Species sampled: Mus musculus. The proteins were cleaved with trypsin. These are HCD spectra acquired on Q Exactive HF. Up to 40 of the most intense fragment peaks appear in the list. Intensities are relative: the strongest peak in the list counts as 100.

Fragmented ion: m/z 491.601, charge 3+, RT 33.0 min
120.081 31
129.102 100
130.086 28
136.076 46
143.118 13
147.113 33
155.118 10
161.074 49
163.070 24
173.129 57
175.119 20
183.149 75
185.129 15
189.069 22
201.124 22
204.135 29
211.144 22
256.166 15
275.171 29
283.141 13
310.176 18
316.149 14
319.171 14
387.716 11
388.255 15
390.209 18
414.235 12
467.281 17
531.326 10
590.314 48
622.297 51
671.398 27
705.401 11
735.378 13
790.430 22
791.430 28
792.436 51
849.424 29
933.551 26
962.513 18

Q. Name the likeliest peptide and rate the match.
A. PIGDKLNIMTAGSR
Reliability: firm, 99%

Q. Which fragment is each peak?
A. {"175.119": "y1", "319.171": "y3", "390.209": "y4", "622.297": "y6", "735.378": "y7", "849.424": "y8", "962.513": "y9", "211.144": "b2", "183.149": "a2", "414.235": "internal IGDK"}

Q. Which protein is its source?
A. Catalase (Cat, P24270), residues 34 to 47.

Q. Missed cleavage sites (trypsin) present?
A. The sequence shows 1: after K5.